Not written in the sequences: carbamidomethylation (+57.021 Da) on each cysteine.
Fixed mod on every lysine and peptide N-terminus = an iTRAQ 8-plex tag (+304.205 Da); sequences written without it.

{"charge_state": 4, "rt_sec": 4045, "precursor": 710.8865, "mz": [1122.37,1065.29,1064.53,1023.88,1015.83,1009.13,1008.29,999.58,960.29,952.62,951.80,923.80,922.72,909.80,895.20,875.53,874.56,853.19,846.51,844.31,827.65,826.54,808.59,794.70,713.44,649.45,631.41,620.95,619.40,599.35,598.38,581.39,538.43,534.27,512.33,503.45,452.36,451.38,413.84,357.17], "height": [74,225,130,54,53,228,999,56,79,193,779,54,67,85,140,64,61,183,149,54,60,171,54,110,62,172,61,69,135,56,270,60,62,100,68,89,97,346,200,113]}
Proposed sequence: FENVQTLTDAIHDIILDM(+15.99)K
Match probability: 0.99
Molecular formula: C112[13C]14H206N30[15N]2O39S
Calculated monoisotopic mass: 2839.5251 Da
Explained intensity: 64%
Bonds covered: 11 of 18
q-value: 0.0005
Protein match: Inositol polyphosphate-5-phosphatase F (Inpp5f, A0A8I5ZLP4)
Precursor neutral mass: 2839.517 Da
Order taken from the database: F1-E2, N3-Q5, D9-D13
Ions assigned: 451.38 -> y1 +K | 598.38 -> y2 +M(+15.99) | 713.44 -> y3 +D | 357.17 -> y3^2 | 826.54 -> y4 +L | 413.84 -> y4^2 | 853.19 -> y12^2 | 909.80 -> y13^2 +L | 960.29 -> y14^2 +T | 581.39 -> b2 +FE | 619.40 -> b8^2 | 895.20 -> b13^2 | 951.80 -> b14^2 +I | 1008.29 -> b15^2 +I | 808.59 -> y4-H2O | 1064.53 -> b16^2 or y16-H2O^2 | 599.35 -> y2 13C | 827.65 -> y4 13C

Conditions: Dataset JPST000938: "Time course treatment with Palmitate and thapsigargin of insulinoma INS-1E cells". Sample source (organism): Rattus rattus. Recorded for this sample: material: INS-1E insulinoma cells; strain: INS-1E. Peptides were produced with trypsin as the protease. Fragment spectra were generated by CID and measured on LTQ Orbitrap Velos. Fragment tolerance: 0.5 m/z.